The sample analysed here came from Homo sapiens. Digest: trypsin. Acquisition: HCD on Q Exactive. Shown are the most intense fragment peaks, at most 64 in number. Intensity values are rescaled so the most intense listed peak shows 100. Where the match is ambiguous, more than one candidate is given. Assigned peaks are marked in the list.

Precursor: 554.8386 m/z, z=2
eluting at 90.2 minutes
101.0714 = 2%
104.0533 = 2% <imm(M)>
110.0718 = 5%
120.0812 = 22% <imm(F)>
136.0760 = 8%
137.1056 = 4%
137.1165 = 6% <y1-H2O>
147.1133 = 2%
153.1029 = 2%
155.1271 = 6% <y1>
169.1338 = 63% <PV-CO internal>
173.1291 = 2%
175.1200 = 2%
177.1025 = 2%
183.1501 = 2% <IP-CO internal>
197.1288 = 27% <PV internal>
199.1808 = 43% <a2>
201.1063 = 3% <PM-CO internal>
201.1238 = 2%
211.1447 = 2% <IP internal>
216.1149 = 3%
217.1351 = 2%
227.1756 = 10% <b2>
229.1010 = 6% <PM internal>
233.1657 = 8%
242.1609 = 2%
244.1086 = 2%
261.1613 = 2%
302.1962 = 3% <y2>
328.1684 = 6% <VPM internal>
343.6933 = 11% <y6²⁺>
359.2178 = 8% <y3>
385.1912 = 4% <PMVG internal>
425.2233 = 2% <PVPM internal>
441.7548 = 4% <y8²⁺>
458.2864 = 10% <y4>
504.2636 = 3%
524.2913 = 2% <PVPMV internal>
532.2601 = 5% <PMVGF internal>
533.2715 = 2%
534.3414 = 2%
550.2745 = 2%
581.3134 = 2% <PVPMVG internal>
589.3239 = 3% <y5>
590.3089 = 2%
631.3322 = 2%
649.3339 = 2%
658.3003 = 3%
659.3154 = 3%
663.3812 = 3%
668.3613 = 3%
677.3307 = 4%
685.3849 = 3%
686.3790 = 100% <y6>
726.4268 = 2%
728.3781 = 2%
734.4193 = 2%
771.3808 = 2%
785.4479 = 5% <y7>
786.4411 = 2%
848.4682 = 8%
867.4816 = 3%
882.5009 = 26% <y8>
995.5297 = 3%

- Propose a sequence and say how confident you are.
  * LIPVPMVGFK[Label:13C(6)15N(2)]	99%

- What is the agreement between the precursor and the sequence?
  The error is +1.9 ppm relative to the theoretical m/z of 554.8376.